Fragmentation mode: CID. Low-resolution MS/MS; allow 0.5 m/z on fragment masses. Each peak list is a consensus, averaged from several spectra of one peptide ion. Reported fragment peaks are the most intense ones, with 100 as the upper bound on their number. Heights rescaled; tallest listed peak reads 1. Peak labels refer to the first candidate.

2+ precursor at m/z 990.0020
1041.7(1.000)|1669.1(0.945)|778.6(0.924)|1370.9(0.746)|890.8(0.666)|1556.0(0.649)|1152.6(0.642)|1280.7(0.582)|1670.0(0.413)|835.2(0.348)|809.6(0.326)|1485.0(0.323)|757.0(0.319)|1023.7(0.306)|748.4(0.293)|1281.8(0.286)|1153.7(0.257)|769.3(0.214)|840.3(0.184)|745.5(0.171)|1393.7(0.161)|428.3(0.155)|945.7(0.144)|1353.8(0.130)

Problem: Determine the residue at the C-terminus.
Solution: Y, that is, tyrosine.

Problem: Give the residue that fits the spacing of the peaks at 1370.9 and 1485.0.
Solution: The interval measures 114.1 and matches asparagine (N), residue mass 114.0.

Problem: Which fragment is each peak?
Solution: y7+ (809.6), b10-H2O+ (1023.7), b10+ (1041.7), y10+ (1152.6), y10+ isotope (1153.7), y11+ (1280.7), b13-NH3+ (1353.8), b13+ (1370.9), y12+ (1393.7), b14+ (1485.0), b15+ (1556.0), b16+ (1669.1), b16+ isotope (1670.0)

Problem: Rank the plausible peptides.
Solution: STVGQLIQTLEEANALEY 99%

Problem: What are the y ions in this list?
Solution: y7, y10, y11 and y12.